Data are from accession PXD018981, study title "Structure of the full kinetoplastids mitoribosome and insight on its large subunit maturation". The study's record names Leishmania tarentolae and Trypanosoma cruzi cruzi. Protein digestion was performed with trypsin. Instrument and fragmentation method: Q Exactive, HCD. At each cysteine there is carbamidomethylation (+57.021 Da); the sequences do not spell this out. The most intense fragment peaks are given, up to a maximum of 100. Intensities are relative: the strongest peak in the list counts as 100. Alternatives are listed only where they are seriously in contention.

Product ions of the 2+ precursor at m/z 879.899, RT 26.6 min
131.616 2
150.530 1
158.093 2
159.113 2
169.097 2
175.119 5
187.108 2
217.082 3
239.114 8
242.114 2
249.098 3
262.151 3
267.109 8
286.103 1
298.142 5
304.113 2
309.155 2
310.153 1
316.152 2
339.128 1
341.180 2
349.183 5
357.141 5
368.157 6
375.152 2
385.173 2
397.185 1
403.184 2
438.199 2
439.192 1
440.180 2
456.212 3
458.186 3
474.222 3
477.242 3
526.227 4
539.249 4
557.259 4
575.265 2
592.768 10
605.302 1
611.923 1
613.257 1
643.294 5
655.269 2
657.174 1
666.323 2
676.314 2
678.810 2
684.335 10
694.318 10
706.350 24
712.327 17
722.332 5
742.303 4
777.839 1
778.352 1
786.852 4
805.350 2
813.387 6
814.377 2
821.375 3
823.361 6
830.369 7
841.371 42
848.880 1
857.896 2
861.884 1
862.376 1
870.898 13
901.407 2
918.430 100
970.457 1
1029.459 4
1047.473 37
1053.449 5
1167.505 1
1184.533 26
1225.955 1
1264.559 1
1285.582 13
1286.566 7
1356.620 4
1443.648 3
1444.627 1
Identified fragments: y1 at 175.12 | y2 at 262.15 | y3 at 349.18 | y4 at 477.24 | y5 at 605.30 | y6 at 706.35 | y7 at 821.38 | y8 at 918.43 | y9 at 1047.47 | y10 at 1184.53 | y10++ at 592.77 | y11 at 1285.58 | y11++ at 643.29 | y12 at 1356.62 | y12++ at 678.81 | y13 at 1443.65 | y13++ at 722.33 | y14++ at 786.85 | y15++ at 830.37 | b2 at 187.11 | b3 at 316.15 | b4 at 403.18 | b5 at 474.22 | b6 at 575.27 | b7 at 712.33 | b8 at 841.37 | b10 at 1053.45 | y1-NH3 at 158.09 | y8-NH3 at 901.41 | y9-H2O at 1029.46 | y10-NH3 at 1167.51 | y14-H2O++ at 777.84 | b2-H2O at 169.10 | b3-H2O at 298.14 | b4-H2O at 385.17 | b5-H2O at 456.21 | b6-H2O at 557.26 | b7-H2O at 694.32 | b8-H2O at 823.36 | b12-H2O at 1264.56 | a2 at 159.11 | a7 at 684.34 | precursor-H2O++ at 870.90 | SE internal at 217.08 | TH internal at 239.11 | HE-H2O internal at 249.10 | HE internal at 267.11 | SES-H2O internal at 286.10 | SES internal at 304.11 | ATH internal at 310.15 | THE internal at 368.16 | SESA internal at 375.15 | SATH internal at 397.19 | ATHE internal at 439.19
Suggested sequence: VSESATHEPDTQQSSR
Confidence: 0.99
Modified residues: none | Explained intensity: 87% | Bonds covered: 15 of 15 | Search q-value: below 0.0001 | Organism: Leishmania tarentolae | Order not shown by the fragments: none